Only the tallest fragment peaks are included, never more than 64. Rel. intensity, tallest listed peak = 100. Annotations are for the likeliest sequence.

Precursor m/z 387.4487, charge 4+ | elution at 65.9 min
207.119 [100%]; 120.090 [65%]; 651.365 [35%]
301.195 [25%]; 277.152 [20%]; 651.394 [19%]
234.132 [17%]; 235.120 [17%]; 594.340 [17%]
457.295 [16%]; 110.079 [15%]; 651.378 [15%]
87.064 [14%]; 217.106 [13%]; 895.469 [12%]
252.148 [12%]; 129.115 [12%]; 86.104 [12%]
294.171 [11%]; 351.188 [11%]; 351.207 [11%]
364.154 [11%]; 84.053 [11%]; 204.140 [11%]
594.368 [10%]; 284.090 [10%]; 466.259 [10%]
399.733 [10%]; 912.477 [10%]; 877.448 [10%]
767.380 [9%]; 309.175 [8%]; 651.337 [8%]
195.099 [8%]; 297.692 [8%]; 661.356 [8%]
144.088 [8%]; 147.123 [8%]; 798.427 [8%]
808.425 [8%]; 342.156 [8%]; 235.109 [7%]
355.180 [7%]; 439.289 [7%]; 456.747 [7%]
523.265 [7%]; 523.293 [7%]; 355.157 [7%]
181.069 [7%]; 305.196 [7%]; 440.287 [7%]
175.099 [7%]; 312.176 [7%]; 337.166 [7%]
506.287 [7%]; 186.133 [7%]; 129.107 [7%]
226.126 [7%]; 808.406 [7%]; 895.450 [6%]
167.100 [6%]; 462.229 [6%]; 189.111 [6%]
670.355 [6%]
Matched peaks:
651.365 → y6
301.195 → y3
594.340 → y5
457.295 → y4
129.115 → imm. R
364.154 → b3
399.733 → y7(2+)
912.477 → y8
798.427 → y7
235.109 → b2
456.747 → y8(2+)
506.287 → y9(2+)
895.450 → y8-17
Peptide: SFEDGVNFGHRPGK
Conf.: strong, 85%
Also possible: SFENGVNFGHRPGK at M+1, very weak, 15%
More than one peptide fits the precursor and some of the fragments.
PTMs: none; Error: +21.5 ppm; Cleavages seen: 9 of 13; Protein's organism: Helicobacter pylori; Order taken from the database: S1-F2, D4-G5, P12-K14

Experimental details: The digesting enzyme was trypsin.